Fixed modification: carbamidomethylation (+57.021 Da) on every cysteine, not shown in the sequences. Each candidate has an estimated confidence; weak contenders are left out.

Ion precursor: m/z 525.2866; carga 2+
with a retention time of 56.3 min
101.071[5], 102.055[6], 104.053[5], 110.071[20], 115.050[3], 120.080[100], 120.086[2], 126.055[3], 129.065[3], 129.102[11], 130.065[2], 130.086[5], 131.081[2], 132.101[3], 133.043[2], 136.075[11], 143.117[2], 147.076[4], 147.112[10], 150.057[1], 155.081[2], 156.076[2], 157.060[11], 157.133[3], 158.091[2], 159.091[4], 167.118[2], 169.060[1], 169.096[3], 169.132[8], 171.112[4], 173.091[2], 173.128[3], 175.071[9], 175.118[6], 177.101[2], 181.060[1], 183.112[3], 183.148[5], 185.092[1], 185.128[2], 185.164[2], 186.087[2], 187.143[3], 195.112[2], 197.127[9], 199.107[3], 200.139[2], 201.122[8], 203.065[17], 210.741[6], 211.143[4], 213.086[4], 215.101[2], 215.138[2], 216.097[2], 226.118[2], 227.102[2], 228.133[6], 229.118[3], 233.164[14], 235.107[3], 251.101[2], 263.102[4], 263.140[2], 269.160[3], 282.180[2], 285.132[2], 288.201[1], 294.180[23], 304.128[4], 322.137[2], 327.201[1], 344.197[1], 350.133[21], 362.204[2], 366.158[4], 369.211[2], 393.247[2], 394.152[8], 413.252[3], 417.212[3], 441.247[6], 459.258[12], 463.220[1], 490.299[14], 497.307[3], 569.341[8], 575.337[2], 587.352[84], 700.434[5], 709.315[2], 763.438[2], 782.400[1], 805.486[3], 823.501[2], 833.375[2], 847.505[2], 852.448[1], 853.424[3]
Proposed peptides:
1) SDFIPPVFK (0.99)
Chemical formula: C52H76N10O13
Monoisotopic mass: 1048.5593 Da
Precursor mass error: -0.7 ppm
Measured neutral mass: 1048.559 Da
Order taken from the database: S1-D2
Peak assignments: imm F 120.080 | y1-H2O 129.102 | y1-NH3 130.086 | y1 147.112 | int(PP-CO) 167.118 | int(PV-CO) 169.132 | a2 175.071 | int(IP-CO) 183.148 | int(PP) 195.112 | int(PV) 197.127 | b2 203.065 | int(IP) 211.143 | int(DF-CO) 235.107 | int(DF) 263.102 | y2 294.180 | a3 322.137 | int(PVF) 344.197 | b3 350.133 | y3 393.247 | int(PPVF) 441.247 | b4 463.220 | y4 490.299 | y5 587.352 | y6 700.434 | y7 847.505

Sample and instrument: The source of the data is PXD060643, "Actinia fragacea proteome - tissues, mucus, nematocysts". The sample was sourced from Actinia fragacea. Sample details: extract: SDT buffer protein extract, trypsin digest. For digestion, trypsin was used. The peptide ions were fragmented by HCD; the mass spectrometer was Q Exactive HF.